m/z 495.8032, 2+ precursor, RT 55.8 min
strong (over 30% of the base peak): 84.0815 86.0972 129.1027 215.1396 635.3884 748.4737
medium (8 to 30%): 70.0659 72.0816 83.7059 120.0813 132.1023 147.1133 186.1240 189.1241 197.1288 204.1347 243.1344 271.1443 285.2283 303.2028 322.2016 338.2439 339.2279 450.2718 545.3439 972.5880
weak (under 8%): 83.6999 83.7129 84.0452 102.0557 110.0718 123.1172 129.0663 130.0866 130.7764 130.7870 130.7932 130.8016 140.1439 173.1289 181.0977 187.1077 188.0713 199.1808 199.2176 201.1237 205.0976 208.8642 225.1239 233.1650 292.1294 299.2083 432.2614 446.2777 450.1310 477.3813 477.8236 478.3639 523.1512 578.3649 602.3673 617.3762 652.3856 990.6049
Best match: EILGKFVGK, probability 0.99
PTMs: none
Molecular formula: C47H79N11O12
Error: +0.9 ppm
Share of listed intensity explained: 64%
Bonds covered: 7 of 8
Protein match: Small subunit processome component 20 homolog (UTP20, O75691)
Observed mass: 989.592 Da
Annotation: 86.0972 = immonium L/I | 215.1396 = a2 | 748.4737 = y7 | 635.3884 = y6 | 129.1027 = y1-H2O | 84.0815 = immonium K-NH3 | 243.1344 = b2 | 204.1347 = y2 | 72.0816 = immonium V | 186.1240 = y2-H2O | 450.2718 = y4 | 120.0813 = immonium F | 147.1133 = y1 | 303.2028 = y3 | 446.2777 = int LGKF | 225.1239 = b2-H2O | 130.0866 = y1-NH3 | 84.0452 = immonium E-H2O | 102.0557 = a1 | 299.2083 = int LGK | 990.6049 = precursor | 432.2614 = y4-H2O | 578.3649 = y5 | 187.1077 = y2-NH3

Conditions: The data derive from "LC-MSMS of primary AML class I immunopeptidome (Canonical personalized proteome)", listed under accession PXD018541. Taxon: Homo sapiens. Recorded for this sample: material: leukemic blasts; clinical group: acute myeloid leukemia; extract: MHC class I peptides. No protease step here; the peptides were measured undigested. Spectra from Q Exactive HF.